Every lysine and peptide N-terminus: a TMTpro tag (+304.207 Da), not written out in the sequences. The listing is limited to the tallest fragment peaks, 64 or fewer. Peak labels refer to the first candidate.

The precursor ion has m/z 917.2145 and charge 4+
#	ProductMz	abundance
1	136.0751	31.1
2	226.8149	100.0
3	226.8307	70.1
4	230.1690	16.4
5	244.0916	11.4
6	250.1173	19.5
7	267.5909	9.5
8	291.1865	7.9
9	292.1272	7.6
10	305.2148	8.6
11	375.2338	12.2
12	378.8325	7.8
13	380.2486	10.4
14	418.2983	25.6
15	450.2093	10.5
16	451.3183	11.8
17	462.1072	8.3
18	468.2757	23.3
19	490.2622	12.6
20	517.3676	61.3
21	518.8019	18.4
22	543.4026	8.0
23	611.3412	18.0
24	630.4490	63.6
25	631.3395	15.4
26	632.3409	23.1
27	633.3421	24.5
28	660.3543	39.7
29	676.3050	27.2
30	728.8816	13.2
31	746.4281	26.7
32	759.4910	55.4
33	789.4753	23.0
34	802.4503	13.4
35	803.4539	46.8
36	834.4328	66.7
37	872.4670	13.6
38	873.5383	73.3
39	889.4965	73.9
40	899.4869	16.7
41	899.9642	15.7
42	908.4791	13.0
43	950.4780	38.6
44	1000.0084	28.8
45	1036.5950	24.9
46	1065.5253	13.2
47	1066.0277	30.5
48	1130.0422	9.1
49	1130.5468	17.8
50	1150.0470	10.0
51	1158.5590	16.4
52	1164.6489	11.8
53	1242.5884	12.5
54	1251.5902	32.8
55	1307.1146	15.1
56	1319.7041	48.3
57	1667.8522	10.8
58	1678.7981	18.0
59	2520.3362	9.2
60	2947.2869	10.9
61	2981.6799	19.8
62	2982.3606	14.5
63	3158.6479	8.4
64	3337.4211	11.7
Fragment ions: imm Y (136.0751) | int EN (244.0916) | int YQ (292.1272) | intact tag (305.2148) | b1 (418.2983) | y4 (450.2093) | b2 (517.3676) | b3 (630.4490) | y9 2+ (660.3543) | y6 (676.3050) | y10 2+ (728.8816) | b4 (759.4910) | y12 2+ (834.4328) | b5 (873.5383) | y13 2+ (899.9642) | y14 2+ (950.4780) | y15 2+ (1000.0084) | b6 (1036.5950) | y16 2+ (1065.5253) | y16 2+ isotope (1066.0277) | y17 2+ (1130.0422) | y17 2+ isotope (1130.5468) | y18-NH3 2+ (1150.0470) | y18 2+ (1158.5590) | b7 (1164.6489) | y20-H2O 2+ (1242.5884) | y20 2+ (1251.5902) | y21-NH3 2+ (1307.1146) | y9 (1319.7041)
Top candidate: LVIENYQGEGEMVTMPNHPNKPEMGSR
Confidence: 99%
Modifications: only the fixed ones | Monoisotopic mass: 3664.8297 Da | Error: -0.2 ppm | Intensity explained: 52% | Backbone bonds with an ion: 18 of 26 | Residues the ladder does not order: G8-E9, P16-N17, P19-K21, P22-E23, M24-R27

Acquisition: The peptides come from proteins digested with trypsin. Acquired on Orbitrap Fusion Lumos.